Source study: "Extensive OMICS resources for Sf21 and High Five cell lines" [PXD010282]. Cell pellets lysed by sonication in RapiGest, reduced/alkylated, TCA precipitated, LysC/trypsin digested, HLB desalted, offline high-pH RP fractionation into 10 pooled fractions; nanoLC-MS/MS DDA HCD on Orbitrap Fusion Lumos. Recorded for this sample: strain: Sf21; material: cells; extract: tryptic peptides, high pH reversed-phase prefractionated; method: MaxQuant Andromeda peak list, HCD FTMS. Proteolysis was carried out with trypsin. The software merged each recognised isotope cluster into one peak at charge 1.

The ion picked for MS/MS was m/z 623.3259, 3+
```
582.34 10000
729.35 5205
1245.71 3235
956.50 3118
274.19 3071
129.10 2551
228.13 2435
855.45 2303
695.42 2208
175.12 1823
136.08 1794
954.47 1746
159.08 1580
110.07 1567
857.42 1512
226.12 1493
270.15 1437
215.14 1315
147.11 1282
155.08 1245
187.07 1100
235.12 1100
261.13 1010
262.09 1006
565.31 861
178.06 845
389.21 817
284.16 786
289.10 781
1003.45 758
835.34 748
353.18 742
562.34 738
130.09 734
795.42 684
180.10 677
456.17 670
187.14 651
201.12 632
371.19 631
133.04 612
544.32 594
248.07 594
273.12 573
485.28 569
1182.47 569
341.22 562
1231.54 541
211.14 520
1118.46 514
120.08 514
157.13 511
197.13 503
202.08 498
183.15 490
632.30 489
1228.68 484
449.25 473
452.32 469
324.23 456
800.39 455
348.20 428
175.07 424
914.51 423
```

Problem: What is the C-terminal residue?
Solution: The residue is arginine (R).

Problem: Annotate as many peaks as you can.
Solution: 110.07 -> immonium H | 175.12 -> y1+ | 187.14 -> a2+ | 197.13 -> b2-H2O+ | 215.14 -> b2+ | 226.12 -> int(PGA) | 274.19 -> y2+ | 348.20 -> int(PHL) | 353.18 -> int(PPAS) | 449.25 -> b4+ | 456.17 -> int(PQDD) | 544.32 -> b5-H2O+ | 562.34 -> b5+ | 632.30 -> y5+ | 729.35 -> y6+ | 800.39 -> y7+ | 857.42 -> y8+ | 914.51 -> b9+ | 954.47 -> y9+

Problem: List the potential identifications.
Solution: LTPHLPPASPGAPQDDVR
Certainty: 99%

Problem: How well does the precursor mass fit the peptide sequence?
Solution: Theoretical m/z = 623.3269, thus error = -1.6 ppm.